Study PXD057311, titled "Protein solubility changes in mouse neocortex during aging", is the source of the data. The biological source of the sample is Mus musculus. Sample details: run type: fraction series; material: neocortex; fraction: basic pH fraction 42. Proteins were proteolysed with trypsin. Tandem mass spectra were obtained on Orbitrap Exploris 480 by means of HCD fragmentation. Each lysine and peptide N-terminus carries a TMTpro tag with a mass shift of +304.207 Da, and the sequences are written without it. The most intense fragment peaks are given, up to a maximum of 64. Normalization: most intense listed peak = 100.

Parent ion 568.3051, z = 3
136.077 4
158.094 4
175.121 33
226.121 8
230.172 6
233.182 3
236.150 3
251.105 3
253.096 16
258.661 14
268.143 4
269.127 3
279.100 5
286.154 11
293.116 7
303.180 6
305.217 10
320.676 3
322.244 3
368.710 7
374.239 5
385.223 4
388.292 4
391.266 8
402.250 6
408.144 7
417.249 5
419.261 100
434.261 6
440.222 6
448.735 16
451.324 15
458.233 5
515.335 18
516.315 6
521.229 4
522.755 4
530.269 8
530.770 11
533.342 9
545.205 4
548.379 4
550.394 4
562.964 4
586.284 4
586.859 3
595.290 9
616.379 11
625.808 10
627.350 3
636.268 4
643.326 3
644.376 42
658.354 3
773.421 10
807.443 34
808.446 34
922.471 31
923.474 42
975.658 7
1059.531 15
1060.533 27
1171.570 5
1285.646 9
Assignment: NPQHDYELVQR [very high]
Error: +10.3 ppm | Matched intensity: 64% | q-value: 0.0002 | Organism: Mus musculus | Neutral mass: 1701.893 Da | Order not fixed by the main ion series: none
Fragment ions: 175.12: y1+ | 303.18: y2+ | 402.25: y3+ | 515.34: y4+ | 807.44: y6+ | 922.47: y7+ | 419.26: b1+ | 516.32: b2+ | 644.38: b3+ | 448.74: b5++ | 1059.53: b6+ | 530.27: b6++ | 158.09: y1-NH3+ | 286.15: y2-NH3+ | 385.22: y3-NH3+ | 627.35: b3-NH3+ | 440.22: b5-NH3++ | 391.27: a1+ | 616.38: a3+ | 226.12: PQ internal | 251.11: DY-CO internal | 253.10: HD internal | 279.10: DY internal | 293.12: YE internal | 408.14: DYE internal | 521.23: DYEL internal | 545.21: HDYE internal | 136.08: imm. Y | 305.22: cleaved tag | 808.45: y6+ isotope